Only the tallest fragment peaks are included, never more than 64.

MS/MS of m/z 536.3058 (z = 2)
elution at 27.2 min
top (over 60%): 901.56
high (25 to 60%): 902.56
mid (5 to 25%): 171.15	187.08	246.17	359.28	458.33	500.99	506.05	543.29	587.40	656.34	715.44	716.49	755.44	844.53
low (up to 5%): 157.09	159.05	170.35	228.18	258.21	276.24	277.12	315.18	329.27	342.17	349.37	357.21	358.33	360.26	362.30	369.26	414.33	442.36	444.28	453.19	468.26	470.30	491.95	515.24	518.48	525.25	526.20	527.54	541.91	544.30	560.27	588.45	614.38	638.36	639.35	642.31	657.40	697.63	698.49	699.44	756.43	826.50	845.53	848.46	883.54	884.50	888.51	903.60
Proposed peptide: AVGEQEVIVK, confident, 99%
Modified residues: none | Chemical formula: C47H82N12O16 | Precursor mass error: -0.1 ppm | Bonds covered: 7 of 9 | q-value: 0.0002
Marked peaks:
- 901.56: y8
- 902.56: y8 isotope
- 171.15: b2
- 715.44: y6
- 359.28: y3
- 587.40: y5
- 716.49: y6 isotope
- 458.33: y4
- 844.53: y7
- 246.17: y2
- 357.21: b4
- 698.49: y6-17
- 588.45: y5 isotope
- 884.50: y8-17
- 845.53: y7 isotope
- 360.26: y3 isotope
- 342.17: y3-17
- 699.44: y6-17 isotope

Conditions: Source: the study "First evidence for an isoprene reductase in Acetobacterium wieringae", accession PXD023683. The sample: organism: enrichment culture (Acetobacterium wieringae and Comamonas sp.); material: cells; medium: H2/bicarbonate minimal medium; treatment: no isoprene; time: 10 days. Protease for the digest: trypsin. Instrument = Orbitrap Fusion Lumos; fragmentation = HCD. Expect fragment mass errors of up to 0.5 m/z.